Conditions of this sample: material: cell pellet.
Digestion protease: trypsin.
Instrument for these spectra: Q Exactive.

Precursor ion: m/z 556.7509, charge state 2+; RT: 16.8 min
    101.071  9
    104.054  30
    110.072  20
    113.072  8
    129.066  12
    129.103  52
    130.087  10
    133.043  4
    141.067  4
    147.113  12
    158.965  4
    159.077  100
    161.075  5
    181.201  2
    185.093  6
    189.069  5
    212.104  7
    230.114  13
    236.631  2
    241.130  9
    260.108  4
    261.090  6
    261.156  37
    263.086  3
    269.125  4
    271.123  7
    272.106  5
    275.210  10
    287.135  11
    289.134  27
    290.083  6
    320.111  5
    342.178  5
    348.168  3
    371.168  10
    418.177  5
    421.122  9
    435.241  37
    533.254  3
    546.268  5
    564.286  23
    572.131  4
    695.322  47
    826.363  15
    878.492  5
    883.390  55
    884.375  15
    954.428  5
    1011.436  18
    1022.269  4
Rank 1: TGAGMMEC[Carbamidomethyl]KK 99%
Modifications: carbamidomethylation on C8; Monoisotopic mass: 1111.4824 Da; Backbone bonds with an ion: 9 of 9; Precursor neutral mass: 1111.487 Da; Order not shown by the fragments: none
Fragment annotation:
ion	m/z
y1	147.113
y2	275.210
y3	435.241
y4	564.286
y5	695.322
y5^2	348.168
y6	826.363
y7	883.390
y8	954.428
y9	1011.436
b2	159.077
b3	230.114
b4	287.135
b5	418.177
y1-H2O	129.103
y1-NH3	130.087
y4-H2O	546.268
b2-H2O	141.067
b3-H2O	212.104
b4-H2O	269.125
int. GA-CO	101.071
int. GA	129.066
int. GM-CO	161.075
int. GM	189.069
int. AGM	260.108
int. ME	261.090
int. C[Carbamidomethyl]K	289.134
int. EC[Carbamidomethyl]	290.083
int. GMM	320.111
int. MEC[Carbamidomethyl]	421.122
imm. M	104.054
imm. C(cam)	133.043